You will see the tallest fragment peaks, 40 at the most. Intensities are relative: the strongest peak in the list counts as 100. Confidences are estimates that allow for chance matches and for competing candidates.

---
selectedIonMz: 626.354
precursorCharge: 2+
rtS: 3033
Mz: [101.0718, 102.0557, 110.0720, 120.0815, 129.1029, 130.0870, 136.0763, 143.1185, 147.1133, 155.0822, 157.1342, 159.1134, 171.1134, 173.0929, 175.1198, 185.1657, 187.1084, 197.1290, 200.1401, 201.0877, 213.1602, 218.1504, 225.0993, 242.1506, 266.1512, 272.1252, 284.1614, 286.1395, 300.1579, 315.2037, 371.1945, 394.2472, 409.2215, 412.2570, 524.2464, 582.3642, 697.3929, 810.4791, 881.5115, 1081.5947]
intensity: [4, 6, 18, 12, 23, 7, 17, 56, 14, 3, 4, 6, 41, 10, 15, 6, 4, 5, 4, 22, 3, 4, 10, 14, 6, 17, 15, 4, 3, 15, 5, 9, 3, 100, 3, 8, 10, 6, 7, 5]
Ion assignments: {"y1": 147.1133, "y2": 218.1504, "y3": 315.2037, "y4": 412.2570, "y6": 582.3642, "y7": 697.3929, "y8": 810.4791, "y9": 881.5115, "y11": 1081.5947, "b2": 171.1134, "b3": 242.1506, "b4": 371.1945, "y1-H2O": 129.1029, "y1-NH3": 130.0870, "y2-H2O": 200.1401, "y4-H2O": 394.2472, "a2": 143.1185, "internal AE-CO": 173.0929, "internal AE": 201.0877, "internal PPA": 266.1512, "internal AEA": 272.1252, "internal LDG": 286.1395, "internal VAE": 300.1579, "E immonium": 102.0557}
Likeliest peptide: AVAEALDGLPPAK
Confidence: 0.99
Mods: none | Chemical formula: C56H94N14O18 | Monoisotopic mass: 1250.6871 Da | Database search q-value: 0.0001 | Observed mass: 1250.693 Da

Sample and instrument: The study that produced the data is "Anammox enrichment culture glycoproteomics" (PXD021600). Species in the dataset: Candidatus Kuenenia stuttgartensis and Candidatus Brocadia sapporoensis. Conditions of this sample: material: enrichment culture biomass. Protease for the digest: trypsin. Instrument: Q Exactive, HCD.